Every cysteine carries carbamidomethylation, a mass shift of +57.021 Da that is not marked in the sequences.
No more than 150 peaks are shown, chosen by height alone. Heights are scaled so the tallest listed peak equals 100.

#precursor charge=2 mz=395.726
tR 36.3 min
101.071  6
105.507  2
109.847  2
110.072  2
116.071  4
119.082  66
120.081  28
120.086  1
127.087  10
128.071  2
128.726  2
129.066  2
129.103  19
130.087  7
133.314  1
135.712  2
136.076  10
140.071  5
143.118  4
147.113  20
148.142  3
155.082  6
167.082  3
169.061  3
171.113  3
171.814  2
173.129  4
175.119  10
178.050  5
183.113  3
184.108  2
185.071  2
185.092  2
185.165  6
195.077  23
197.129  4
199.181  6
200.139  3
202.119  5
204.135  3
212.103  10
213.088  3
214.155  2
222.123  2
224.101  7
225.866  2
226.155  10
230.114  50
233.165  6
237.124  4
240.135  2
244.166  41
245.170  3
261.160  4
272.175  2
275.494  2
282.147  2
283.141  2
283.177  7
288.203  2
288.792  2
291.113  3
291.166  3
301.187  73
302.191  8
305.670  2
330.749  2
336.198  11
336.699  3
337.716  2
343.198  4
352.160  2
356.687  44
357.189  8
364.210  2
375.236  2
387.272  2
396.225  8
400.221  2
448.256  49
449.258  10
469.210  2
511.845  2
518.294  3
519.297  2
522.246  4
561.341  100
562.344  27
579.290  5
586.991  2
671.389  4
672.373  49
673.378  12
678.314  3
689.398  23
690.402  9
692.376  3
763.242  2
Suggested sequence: TQLFGPK, probability 0.99
PTMs: none
Formula: C37H59N9O10
Share of listed intensity explained: 63%
Bonds covered: 6 of 6
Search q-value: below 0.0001
Observed mass: 789.437 Da
Stretches of unproven order: none
Fragment ions: 561.341 is y5+ | 301.187 is y3+ | 230.114 is b2+ | 672.373 is y6-NH3+ | 448.256 is y4+ | 244.166 is y2+ | 120.081 is immonium F | 562.344 is y5+ M+1 | 689.398 is y6+ | 147.113 is y1+ | 129.103 is y1-H2O+ | 673.378 is y6-NH3+ M+1 | 127.087 is int. GP-CO | 226.155 is y2-H2O+ | 449.258 is y4+ M+1 | 212.103 is b2-H2O+ | 690.402 is y6+ M+1 | 302.191 is y3+ M+1 | 130.087 is y1-NH3+ | 283.177 is y3-H2O+ | 233.165 is int. LF-CO | 155.082 is int. GP | 101.071 is immonium Q | 202.119 is a2+ | 343.198 is b3+ | 261.160 is int. LF | 245.170 is y2+ M+1 | 213.088 is b2-NH3+

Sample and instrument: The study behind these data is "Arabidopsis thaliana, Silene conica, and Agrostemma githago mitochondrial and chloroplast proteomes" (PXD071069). Recorded for this sample: organism: Arabidopsis thaliana; strain: Col-0; material: purified chloroplasts from rosette leaves; time: about 9 weeks after sowing; medium: potting mix, short day (10 h light); extract: PreOmics iST lysis, S-trap tryptic digest. Cleavage enzyme: trypsin. Recorded with HCD fragmentation (instrument: Q Exactive HF).